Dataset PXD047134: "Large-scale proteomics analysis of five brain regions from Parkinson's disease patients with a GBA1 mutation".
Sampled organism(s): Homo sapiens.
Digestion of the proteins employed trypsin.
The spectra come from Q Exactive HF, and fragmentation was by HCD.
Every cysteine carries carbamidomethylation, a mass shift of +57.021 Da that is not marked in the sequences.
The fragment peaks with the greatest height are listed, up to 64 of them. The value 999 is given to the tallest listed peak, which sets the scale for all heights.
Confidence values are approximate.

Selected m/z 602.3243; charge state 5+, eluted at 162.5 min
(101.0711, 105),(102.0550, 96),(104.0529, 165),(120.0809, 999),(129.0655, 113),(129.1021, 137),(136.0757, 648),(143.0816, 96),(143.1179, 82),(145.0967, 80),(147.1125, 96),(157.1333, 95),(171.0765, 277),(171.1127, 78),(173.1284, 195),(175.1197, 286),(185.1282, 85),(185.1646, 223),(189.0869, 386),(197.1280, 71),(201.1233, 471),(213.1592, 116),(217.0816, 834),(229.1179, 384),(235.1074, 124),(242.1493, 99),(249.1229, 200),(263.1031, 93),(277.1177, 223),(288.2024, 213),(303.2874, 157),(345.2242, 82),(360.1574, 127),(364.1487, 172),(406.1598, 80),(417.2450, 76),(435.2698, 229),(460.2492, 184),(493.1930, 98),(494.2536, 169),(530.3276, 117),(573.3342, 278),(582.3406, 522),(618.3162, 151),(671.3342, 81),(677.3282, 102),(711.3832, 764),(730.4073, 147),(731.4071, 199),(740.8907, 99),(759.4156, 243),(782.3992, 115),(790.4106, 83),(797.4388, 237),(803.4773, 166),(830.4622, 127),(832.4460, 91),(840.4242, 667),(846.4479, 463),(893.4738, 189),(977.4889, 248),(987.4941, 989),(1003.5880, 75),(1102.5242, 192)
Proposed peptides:
* QKHPDKEIEQLIELANYQVLSQQQK, 60%
* something unlisted, 40%
Precursor neutral mass: 3006.585 Da
Fragment matches:
mz,ion
147.1125,y1
618.3162,y5
731.4071,y6
830.4622,y7
730.4073,b12²⁺
797.4388,b20³⁺
129.1021,y1-H2O
120.0809,b2-H2O²⁺
101.0711,a1
102.0550,imm E
136.0757,imm Y
Likely interfering peptide: TDFEEFFLR, charge 2, m/z 602.29; its peaks: y1 175.1197, b2 217.0816, y2 288.2024, b3 364.1487, y3 435.2698, b4 493.1930, y4 582.3406, y5 711.3832, y6 840.4242, y7 987.4941, y8 1102.5242